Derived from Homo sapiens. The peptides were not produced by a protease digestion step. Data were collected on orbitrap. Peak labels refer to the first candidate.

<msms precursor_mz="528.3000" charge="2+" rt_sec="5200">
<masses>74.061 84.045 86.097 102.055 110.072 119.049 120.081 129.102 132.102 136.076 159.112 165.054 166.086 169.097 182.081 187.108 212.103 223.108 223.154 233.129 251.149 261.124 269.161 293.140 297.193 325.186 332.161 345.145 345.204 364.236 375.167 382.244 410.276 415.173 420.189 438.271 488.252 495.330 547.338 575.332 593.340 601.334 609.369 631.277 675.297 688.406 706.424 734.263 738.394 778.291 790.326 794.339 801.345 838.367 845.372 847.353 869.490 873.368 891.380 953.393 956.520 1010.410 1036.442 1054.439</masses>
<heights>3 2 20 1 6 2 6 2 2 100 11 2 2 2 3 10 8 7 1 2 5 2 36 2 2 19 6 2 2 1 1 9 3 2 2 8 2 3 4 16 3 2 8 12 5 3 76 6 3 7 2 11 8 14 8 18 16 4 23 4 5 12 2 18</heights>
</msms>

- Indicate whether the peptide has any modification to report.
  Negative.

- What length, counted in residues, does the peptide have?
  Its length is 9 residues.

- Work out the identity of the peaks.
  L/I immonium at 86.10, H immonium at 110.07, y(1) at 132.10, Y immonium at 136.08, a(2) at 159.11, b(2)-H2O at 169.10, b(2) at 187.11, PN internal at 212.10, YP-CO internal at 233.13, y(2)-H2O at 251.15, YP internal at 261.12, y(2) at 269.16, PNI internal at 325.19, b(3)-H2O at 332.16, y(6)-NH3++ at 345.20, y(3)-H2O at 364.24, YPN internal at 375.17, y(3) at 382.24, PNII internal at 438.27, YPNI internal at 488.25, y(4) at 495.33, PNIIH internal at 575.33, y(5) at 609.37, y(6) at 706.42, y(7) at 869.49, y(8) at 956.52

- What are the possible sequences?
  * VSYPNIIHI	99%

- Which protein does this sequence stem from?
  Ventricular zone-expressed PH domain-containing protein homolog 1 (VEPH1, Q14D04), residues 508 to 516.

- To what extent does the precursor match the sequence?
  Error +4.1 ppm vs. calculated m/z 528.2978.

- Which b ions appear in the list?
  b2.